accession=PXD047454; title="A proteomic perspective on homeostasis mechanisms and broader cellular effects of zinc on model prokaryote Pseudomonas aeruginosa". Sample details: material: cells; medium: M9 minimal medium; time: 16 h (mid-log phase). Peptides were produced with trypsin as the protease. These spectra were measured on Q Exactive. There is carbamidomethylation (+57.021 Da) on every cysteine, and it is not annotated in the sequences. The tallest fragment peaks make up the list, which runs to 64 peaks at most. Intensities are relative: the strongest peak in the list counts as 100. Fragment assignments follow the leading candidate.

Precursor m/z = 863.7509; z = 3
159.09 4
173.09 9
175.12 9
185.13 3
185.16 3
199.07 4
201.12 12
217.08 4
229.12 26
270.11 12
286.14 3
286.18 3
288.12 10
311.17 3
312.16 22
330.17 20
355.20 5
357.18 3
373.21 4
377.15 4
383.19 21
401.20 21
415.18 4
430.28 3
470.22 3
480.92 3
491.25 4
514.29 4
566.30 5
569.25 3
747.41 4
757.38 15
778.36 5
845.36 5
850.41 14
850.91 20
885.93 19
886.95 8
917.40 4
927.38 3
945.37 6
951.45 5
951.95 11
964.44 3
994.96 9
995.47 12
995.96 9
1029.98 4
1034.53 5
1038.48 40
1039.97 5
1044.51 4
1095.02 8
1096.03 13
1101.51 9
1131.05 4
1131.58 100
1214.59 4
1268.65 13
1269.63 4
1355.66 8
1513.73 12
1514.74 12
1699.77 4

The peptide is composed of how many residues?
25 residues in total.

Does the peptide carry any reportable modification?
No, there is none to report.

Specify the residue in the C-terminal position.
R = arginine.

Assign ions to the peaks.
y1 +R at 175.12, y4 +AAL at 430.28, y7 +SMV at 747.41, y10 +GTE at 1034.53, y11 +P at 1131.58, y11++ at 566.30, y12 +H at 1268.65, y13 +S at 1355.66, y15 +GT at 1513.73, y15++ at 757.38, y16++ +W at 850.41, y17++ +A at 885.93, y18++ +M at 951.45, y19++ +S at 994.96, y20++ +S at 1038.48, y21++ +I at 1095.02, b2 +ID at 229.12, b3 +T at 330.17, b4 +A at 401.20, b5 +I at 514.29, b15++ at 778.36, y20-NH3++ at 1029.98, b3-H2O at 312.16, b4-H2O at 383.19, a2 at 201.12, a4 at 373.21, internal-TA at 173.09, internal-AI at 185.13, internal-DT-H2O at 199.07, internal-DT at 217.08, internal-DTA-H2O at 270.11, internal-TAI at 286.18, internal-DTA at 288.12, internal-SSMA at 377.15, Imm-W at 159.09, y16++ 13C at 850.91, y15 13C at 1514.74

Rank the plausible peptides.
IDTAISSMAWGTSHPGTESMVAALR
Posterior probability: 99%

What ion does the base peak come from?
The identity of the m/z 1131.58 peak is y11: the last 11 residues (PGTESMVAALR), charge 1+.

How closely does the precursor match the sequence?
Calculation gives m/z 863.7527, hence an error of -2.1 ppm.